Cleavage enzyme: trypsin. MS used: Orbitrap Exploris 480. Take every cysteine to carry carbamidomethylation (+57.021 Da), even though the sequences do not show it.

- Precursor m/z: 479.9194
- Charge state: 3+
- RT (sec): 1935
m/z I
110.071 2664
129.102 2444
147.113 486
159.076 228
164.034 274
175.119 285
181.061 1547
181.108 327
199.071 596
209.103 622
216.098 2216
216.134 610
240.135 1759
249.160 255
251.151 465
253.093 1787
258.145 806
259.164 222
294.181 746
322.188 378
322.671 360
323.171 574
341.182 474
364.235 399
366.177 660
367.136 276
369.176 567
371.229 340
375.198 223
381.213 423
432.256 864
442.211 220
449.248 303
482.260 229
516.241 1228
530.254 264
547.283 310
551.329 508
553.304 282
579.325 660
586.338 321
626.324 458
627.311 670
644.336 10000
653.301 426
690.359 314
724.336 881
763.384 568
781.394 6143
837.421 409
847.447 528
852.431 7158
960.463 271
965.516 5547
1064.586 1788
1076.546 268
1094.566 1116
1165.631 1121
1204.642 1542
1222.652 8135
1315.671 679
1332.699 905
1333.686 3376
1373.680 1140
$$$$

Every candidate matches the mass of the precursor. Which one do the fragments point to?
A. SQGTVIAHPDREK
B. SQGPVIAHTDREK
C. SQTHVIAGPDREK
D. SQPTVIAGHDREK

A, i.e. SQGTVIAHPDREK. The b and y ions that match come to 12 for A, 6 for B, 7 for C and 5 for D.

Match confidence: high, 99%
Explained peaks: [(644.336, "y5+"), (1222.652, "y11+"), (852.431, "y7+"), (781.394, "y6+"), (965.516, "y8+"), (1333.686, "y12-NH3+"), (110.071, "Imm-H"), (129.102, "y1-H2O+"), (216.098, "b2+"), (1064.586, "y9+"), (1204.642, "y11-H2O+"), (1165.631, "y10+"), (1332.699, "y12-H2O+"), (432.256, "y3+"), (258.145, "y2-H2O+"), (627.311, "y5-NH3+"), (209.103, "internal-AH"), (199.071, "b2-NH3+"), (763.384, "y6-H2O+"), (147.113, "y1+"), (626.324, "y5-H2O+"), (322.188, "internal-IAH"), (322.671, "y5++"), (371.229, "internal-GTVI"), (181.108, "internal-AH-CO"), (547.283, "y4+"), (530.254, "y4-NH3+"), (159.076, "internal-GT")]